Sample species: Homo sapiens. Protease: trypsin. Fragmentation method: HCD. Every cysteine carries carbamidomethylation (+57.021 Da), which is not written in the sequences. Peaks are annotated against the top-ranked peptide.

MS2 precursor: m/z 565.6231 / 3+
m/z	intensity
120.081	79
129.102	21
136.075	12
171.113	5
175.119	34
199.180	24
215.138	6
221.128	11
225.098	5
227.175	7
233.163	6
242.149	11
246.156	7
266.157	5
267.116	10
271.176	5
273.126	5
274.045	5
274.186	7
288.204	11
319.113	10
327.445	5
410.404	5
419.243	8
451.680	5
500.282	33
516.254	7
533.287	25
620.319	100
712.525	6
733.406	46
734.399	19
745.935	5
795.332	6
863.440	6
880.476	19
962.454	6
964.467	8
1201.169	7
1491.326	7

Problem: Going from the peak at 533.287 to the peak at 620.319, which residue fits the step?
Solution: That is a gap of 87.032, so it matches serine (S) (residue mass 87.032).

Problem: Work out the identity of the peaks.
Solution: 620.319 = y5, 120.081 = F immonium, 733.406 = y6, 175.119 = y1, 533.287 = y4, 880.476 = y7, 288.204 = y2, 419.243 = y3, 516.254 = y4-NH3, 962.454 = b8, 863.440 = y7-NH3, 225.098 = int. HS, 271.176 = y2-NH3, 266.157 = b2

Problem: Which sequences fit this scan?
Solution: KHSVMMTFLSNMLR
Probability correct: 99%

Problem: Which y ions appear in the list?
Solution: y1, y2, y3, y4, y5, y6 and y7.

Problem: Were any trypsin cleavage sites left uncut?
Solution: 1 in total, after K1.